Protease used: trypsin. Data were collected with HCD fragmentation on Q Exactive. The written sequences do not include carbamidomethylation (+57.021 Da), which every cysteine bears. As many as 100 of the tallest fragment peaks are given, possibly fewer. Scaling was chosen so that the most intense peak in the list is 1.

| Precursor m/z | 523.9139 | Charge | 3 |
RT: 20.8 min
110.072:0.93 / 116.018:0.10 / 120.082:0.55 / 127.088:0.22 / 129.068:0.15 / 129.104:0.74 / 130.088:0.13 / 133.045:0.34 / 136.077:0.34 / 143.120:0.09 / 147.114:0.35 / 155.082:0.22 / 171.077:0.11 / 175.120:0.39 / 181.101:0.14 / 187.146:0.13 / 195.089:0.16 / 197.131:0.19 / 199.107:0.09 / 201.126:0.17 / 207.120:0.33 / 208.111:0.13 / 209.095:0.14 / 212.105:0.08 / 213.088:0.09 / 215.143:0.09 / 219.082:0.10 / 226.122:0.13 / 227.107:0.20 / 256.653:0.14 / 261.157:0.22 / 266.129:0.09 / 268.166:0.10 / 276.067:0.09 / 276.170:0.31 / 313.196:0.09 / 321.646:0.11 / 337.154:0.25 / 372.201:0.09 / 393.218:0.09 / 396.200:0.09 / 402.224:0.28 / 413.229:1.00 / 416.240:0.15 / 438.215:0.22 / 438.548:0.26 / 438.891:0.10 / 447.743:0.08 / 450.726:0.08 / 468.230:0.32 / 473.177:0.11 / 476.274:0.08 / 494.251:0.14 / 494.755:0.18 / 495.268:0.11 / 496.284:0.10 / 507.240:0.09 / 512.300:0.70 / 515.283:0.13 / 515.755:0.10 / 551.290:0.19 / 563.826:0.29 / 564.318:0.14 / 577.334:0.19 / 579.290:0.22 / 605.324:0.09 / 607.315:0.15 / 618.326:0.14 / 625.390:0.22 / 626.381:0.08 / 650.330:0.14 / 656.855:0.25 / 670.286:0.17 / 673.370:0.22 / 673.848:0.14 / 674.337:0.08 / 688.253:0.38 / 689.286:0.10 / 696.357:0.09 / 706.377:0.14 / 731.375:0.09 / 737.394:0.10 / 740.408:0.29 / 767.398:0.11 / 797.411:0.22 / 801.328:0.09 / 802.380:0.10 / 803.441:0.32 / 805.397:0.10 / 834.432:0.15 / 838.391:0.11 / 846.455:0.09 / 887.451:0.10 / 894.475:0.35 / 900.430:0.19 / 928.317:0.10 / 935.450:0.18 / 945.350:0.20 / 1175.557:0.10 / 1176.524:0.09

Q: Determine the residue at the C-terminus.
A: Arginine, written R.

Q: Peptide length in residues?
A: It contains 13 residues.

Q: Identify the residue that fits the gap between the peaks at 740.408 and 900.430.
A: Between the peaks lies a gap of 160.022, matching cysteine (C) with carbamidomethylation, for which the residue mass is 160.031.

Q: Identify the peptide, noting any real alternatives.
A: CPHGAFCDLVHTR
Certainty: 99%
Could also be: none close

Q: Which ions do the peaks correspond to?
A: 413.229 is y3, 110.072 is imm(H), 512.300 is y4, 120.082 is imm(F), 175.120 is y1, 133.045 is a1, 207.120 is y3^2, 276.170 is y2, 740.408 is y6, 438.548 is y11^3 iso1, 438.215 is y11^3, 625.390 is y5, 579.290 is y10-H2O^2, 945.350 is b8, 900.430 is y7, 670.286 is b6, 256.653 is y4^2, 473.177 is b8^2, 495.268 is y4-NH3, 1175.557 is y10, 515.755 is y8-NH3^2, 266.129 is int(HGA), 313.196 is y5^2, 396.200 is y3-NH3, 696.357 is y12-H2O^2, 450.726 is y7^2